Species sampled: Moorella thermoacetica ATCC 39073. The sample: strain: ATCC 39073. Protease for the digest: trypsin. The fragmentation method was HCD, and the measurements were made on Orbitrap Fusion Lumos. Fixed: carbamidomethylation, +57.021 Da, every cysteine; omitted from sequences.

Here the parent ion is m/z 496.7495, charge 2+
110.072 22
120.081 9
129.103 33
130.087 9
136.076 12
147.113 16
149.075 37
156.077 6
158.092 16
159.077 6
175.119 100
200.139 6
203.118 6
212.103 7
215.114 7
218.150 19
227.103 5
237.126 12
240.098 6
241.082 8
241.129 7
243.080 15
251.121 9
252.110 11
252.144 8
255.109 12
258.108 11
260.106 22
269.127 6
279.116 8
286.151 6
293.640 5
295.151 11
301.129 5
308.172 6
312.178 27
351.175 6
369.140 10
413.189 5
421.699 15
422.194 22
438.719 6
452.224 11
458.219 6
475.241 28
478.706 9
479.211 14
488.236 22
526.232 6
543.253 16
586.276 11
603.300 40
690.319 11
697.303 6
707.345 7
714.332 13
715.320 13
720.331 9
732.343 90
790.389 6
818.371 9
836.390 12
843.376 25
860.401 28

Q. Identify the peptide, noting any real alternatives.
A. REQEFQR
Estimated confidence: 99%

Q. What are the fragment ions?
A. 120.081 immonium F, 158.092 y1-NH3, 175.119 y1, 269.127 b2-NH3, 286.151 b2, 488.236 prec-NH3^2, 543.253 b4, 690.319 b5, 707.345 y5, 818.371 b6, 836.390 y6
Likely also present: MQEQYHR (2+), giving 260.106 b2, 312.178 y2, 475.241 y3, 603.300 y4, 732.343 y5, 860.401 y6